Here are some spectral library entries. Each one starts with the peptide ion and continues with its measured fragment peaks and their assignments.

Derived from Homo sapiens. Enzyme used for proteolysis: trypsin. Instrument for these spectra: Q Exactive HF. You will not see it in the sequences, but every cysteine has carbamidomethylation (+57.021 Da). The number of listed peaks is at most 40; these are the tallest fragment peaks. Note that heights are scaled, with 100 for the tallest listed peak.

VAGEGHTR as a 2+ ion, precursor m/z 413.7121
102.055 4 immonium E
110.072 7 immonium H
120.081 4
129.066 5 int. AG
129.102 5
136.076 2
141.066 3
143.118 59 a2
147.113 3
159.076 3 int. GE-CO
171.113 27 b2
175.119 18 y1
187.071 7 int. GE
195.088 3 int. GH
207.116 4
228.134 7 b3
235.627 9 y4(2+)
276.167 10 y2
291.143 7 y5-H2O(2+)
300.148 4 y5(2+)
310.647 3
319.654 4 y6-H2O(2+)
328.659 23 y6(2+)
353.155 3
355.172 7 y7-H2O(2+)
364.177 25 y7(2+)
381.151 4 int. GEGH
396.199 3 y3-NH3
452.181 2
453.218 3 y4-NH3
470.247 44 y4
482.201 3
599.290 13 y5
621.272 4
638.301 4 y6-H2O
639.284 8 y6-NH3
656.311 100 y6
709.336 3 y7-H2O
710.319 4 y7-NH3
727.347 70 y7
Posterior probability: 99%